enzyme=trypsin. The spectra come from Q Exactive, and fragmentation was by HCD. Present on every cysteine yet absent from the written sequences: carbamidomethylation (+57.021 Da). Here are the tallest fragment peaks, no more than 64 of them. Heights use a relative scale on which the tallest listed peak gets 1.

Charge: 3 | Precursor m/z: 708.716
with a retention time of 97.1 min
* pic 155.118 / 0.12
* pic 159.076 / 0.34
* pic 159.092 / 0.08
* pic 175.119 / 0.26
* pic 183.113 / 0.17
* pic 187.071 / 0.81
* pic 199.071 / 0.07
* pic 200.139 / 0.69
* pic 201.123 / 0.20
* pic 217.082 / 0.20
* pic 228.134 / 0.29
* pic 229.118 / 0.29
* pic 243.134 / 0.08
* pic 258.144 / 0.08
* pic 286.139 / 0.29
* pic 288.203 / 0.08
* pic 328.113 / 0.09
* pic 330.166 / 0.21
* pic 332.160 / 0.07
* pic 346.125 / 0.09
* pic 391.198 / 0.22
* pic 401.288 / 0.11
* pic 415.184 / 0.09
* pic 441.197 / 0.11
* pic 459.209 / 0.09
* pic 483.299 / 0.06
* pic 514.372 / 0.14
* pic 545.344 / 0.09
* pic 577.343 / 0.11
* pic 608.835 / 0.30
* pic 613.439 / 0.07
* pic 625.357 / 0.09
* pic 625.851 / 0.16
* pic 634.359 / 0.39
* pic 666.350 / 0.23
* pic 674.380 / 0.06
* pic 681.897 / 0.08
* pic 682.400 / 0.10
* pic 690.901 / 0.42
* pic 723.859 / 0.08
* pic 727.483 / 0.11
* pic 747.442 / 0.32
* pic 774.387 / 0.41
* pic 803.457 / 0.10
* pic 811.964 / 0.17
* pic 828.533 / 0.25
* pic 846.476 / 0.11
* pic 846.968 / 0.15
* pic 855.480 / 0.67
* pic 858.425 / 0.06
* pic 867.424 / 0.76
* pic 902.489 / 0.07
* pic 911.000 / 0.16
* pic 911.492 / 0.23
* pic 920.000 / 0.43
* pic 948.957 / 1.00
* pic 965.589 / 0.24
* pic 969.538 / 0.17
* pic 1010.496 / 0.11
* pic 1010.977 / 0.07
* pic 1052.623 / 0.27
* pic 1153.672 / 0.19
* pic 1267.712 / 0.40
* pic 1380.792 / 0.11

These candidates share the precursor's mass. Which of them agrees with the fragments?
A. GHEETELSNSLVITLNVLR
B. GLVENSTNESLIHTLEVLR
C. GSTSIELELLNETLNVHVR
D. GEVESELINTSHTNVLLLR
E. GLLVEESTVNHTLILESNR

Option D: GEVESELINTSHTNVLLLR.

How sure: almost certain
Marked peaks: 159.08 is a2+; 175.12 is y1+; 187.07 is b2+; 199.07 is int ES-H2O; 200.14 is int IN-CO; 201.12 is int EV-CO; 217.08 is int ES; 228.13 is int IN; 229.12 is int EV; 243.13 is int EL; 258.14 is a3+; 286.14 is b3+; 288.20 is y2+; 328.11 is int ESE-H2O; 330.17 is int SEL; 346.13 is int ESE; 401.29 is y3+; 415.18 is b4+; 459.21 is int ESEL; 483.30 is y8++; 514.37 is y4+; 577.34 is y10++; 613.44 is y5+; 625.36 is y11-H2O++; 625.85 is y11-NH3++; 634.36 is y11++; 681.90 is y12-H2O++; 682.40 is y12-H2O++ isotope; 690.90 is y12++; 727.48 is y6+; 747.44 is y13++; 803.46 is y14-NH3++; 811.96 is y14++; 828.53 is y7+; 846.48 is y15-H2O++; 846.97 is y15-NH3++; 855.48 is y15++; 911.00 is y16-H2O++; 911.49 is y16-NH3++; 920.00 is y16++; 965.59 is y8+; 969.54 is y17++; 1052.62 is y9+; 1153.67 is y10+; 1267.71 is y11+; 1380.79 is y12+